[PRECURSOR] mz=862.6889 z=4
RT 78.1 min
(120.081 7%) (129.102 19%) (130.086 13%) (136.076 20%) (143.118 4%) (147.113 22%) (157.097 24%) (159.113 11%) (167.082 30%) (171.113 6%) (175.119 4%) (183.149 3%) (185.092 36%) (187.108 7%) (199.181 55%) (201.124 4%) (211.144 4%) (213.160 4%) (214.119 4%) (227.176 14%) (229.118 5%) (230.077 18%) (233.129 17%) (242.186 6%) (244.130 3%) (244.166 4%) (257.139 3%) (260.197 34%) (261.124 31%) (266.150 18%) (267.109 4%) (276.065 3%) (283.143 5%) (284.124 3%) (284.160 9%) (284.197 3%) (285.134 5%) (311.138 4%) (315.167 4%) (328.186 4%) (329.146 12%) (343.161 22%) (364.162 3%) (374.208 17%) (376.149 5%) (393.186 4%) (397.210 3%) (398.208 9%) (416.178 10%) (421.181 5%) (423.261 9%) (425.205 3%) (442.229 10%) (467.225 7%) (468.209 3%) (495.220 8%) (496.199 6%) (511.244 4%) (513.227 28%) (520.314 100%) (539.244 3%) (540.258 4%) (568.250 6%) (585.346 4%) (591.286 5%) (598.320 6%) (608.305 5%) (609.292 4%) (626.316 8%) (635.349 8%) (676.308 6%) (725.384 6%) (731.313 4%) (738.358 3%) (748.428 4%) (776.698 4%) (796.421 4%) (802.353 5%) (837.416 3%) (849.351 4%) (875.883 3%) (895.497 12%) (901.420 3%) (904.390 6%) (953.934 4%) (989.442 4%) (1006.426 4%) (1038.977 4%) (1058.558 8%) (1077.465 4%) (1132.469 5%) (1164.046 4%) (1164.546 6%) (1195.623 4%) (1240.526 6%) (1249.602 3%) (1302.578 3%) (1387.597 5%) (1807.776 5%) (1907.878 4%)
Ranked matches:
  LLPSVNDIVAVGPEHFYATNDHYFIDPYLK (prob. 90%)
Chemical formula: C163H235N37O46
Calculated monoisotopic mass: 3446.7187 Da
Precursor mass error: +2.3 ppm
Intensity explained: 52%
Bonds covered: 11 of 29
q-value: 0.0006
Precursor neutral mass: 3446.726 Da
Explained peaks:
- y1, 147.113
- y2, 260.197
- y3, 423.261
- y4, 520.314
- y5, 635.349
- y6, 748.428
- y7, 895.497
- y8, 1058.558
- y9, 1195.623
- y9^2, 598.320
- y19^2, 1164.046
- b2, 227.176
- y1-H2O, 129.102
- y1-NH3, 130.086
- y2-H2O, 242.186
- a2, 199.181
- PSV-H2O internal, 266.150
- GPE internal, 284.124
- PSV internal, 284.160
- IVA internal, 284.197
- DIV internal, 328.186
- VND internal, 329.146
- NDI internal, 343.161
- PEH internal, 364.162
- PYL internal, 374.208
- DPY internal, 376.149
- PSVN internal, 398.208
- SVND internal, 416.178
- GPEH internal, 421.181
- VNDI internal, 442.229
- PSVNDI internal, 626.316
- immonium F, 120.081
- immonium Y, 136.076
- y19^2+i, 1164.546

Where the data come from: enzyme=trypsin. Note that the data were acquired on Q Exactive with HCD fragmentation.